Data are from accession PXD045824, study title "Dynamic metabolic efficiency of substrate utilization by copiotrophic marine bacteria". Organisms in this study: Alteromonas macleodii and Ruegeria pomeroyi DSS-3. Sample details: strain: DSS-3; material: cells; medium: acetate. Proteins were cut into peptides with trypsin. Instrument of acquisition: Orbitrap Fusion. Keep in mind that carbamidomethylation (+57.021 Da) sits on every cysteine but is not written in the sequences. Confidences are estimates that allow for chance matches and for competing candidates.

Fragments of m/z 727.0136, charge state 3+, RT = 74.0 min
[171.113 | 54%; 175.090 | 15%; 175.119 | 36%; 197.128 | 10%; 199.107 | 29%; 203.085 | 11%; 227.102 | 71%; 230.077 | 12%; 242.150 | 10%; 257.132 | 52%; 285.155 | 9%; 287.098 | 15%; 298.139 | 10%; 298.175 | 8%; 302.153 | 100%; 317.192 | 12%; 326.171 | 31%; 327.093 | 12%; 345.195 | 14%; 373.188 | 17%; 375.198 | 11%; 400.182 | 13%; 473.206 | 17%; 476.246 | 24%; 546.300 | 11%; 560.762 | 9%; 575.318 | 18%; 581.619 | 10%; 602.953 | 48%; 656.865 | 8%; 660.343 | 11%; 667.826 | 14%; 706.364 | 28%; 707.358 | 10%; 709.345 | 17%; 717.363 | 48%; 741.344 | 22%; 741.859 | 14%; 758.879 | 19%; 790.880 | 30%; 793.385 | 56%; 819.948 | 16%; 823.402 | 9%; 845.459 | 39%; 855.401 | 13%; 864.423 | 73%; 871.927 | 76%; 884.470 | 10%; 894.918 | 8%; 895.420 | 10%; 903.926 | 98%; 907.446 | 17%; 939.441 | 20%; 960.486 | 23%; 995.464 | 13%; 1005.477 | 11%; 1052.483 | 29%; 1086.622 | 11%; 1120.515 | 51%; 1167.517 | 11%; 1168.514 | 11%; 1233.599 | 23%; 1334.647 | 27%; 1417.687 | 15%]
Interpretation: GLMAPEVM(ox)TLCDKGNTQAAR - 99%
Formula: C88H151N27O31S3
Calculated monoisotopic mass: 2178.0231 Da
Matched intensity: 65%
Bond coverage: 16 of 19
Protein's organism: Ruegeria pomeroyi
Precursor neutral mass: 2178.019 Da
Order not fixed by the main ion series: G1-L2, T16-Q17
Fragment assignments: 171.113 b2 | 175.090 internal MA-CO | 175.119 y1 | 199.107 internal PE-CO | 203.085 internal MA | 227.102 internal PE | 298.139 internal APE | 302.153 b3 | 317.192 y3 | 326.171 internal PEV | 345.195 a4 | 373.188 b4 | 473.206 internal PEVM(ox) | 546.300 y5 | 560.762 y10^2 | 660.343 y6 | 667.826 y12^2 | 709.345 y13-CH4SO^2 | 717.363 y7 | 741.344 y13^2 | 758.879 y14-CH4SO^2 | 790.880 y14^2 | 823.402 y15-CH4SO^2 | 845.459 y8 | 855.401 y15^2 | 871.927 y16-CH4SO^2 | 894.918 y16-H2O^2 | 895.420 y16-NH3^2 | 903.926 y16^2 | 907.446 y17-CH4SO^2 | 939.441 y17^2 | 960.486 y9 | 1120.515 y10 | 1233.599 y11 | 1334.647 y12 | 1417.687 y13-CH4SO
Further peaks fit a co-eluting peptide: LGNDGMASMVTAER (2+, m/z 726.33): 285.155 b3 | 375.198 y3 | 400.182 b4 | 476.246 y4 | 575.318 y5 | 793.385 y7 | 864.423 y8 | 995.464 y9 | 1052.483 y10 | 1167.517 y11